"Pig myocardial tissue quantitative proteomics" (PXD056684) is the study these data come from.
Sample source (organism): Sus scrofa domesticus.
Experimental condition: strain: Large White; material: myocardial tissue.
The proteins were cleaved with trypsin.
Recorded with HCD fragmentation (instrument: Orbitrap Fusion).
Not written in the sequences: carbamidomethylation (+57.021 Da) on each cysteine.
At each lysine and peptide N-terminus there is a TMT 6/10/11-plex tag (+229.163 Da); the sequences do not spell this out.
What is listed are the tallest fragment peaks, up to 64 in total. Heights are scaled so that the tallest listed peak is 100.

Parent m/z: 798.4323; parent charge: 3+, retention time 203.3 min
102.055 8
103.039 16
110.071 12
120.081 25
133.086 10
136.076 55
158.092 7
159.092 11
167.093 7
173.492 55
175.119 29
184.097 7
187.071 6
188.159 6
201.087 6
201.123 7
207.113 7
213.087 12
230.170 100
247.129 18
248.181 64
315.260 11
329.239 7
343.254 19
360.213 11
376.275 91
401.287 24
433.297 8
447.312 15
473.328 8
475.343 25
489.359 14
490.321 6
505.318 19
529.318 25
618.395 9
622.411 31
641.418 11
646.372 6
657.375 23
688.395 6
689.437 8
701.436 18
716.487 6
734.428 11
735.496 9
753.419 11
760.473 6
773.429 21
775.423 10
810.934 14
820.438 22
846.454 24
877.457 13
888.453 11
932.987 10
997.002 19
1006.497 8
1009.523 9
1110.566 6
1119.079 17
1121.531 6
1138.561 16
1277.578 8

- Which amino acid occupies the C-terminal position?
  Arginine, i.e. R.

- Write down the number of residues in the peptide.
  The peptide is 16 residues long.

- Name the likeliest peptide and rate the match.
  LADYQNKVDDAWDLLR
Conf.: very strong

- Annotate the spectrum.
  cleaved tag at 230.170; imm Y at 136.076; y_1 at 175.119; b_3 at 529.318; b_11++ at 846.454; y_3 at 401.287; b_5 at 820.438; y_6 at 773.429; b_13++ at 997.002; b_1 at 343.254; b_10++ at 810.934; b_9++ at 753.419; a_1 at 315.260; imm W at 159.092; y_7 at 888.453; y_13++ at 932.987; y_1-NH3 at 158.092; b_7++ at 646.372

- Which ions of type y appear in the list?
  y1, y3, y6, y7 and y13.